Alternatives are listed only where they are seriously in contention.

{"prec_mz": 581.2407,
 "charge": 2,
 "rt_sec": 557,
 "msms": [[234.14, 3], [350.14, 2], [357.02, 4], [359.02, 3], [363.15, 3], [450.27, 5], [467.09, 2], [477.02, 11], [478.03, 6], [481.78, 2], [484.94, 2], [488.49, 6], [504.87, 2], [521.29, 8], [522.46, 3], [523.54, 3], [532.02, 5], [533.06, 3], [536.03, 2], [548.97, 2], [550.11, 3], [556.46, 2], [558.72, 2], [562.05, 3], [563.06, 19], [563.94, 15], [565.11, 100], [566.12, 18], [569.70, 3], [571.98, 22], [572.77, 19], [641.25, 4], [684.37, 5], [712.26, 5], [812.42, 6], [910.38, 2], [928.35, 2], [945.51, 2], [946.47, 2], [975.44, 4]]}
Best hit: DAM[Dioxidation]QYASESK (0.90)
Modifications: dioxidation on M3 | Formula: C46H72N12O21S | Calculated monoisotopic mass: 1160.4656 Da | Precursor mass error: +1.1 ppm | Intensity explained: 22% | Bond coverage: 7 of 9 | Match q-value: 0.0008 | Precursor neutral mass: 1160.467 Da | Order taken from the database: D1-A2, S9-K10
Marked peaks:
234.14: y2
350.14: b3
363.15: y3
521.29: y5
522.46: y5 13C
571.98: precursor-H2O++
641.25: b5
684.37: y6
712.26: b6
812.42: y7
910.38: b8-H2O
928.35: b8
975.44: y8

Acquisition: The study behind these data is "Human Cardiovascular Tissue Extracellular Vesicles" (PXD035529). Protease used: trypsin. The mass spectrometer used was Orbitrap Fusion Lumos, with CID as the fragmentation method. Fragments were measured at unit resolution, so match them within 0.5 m/z.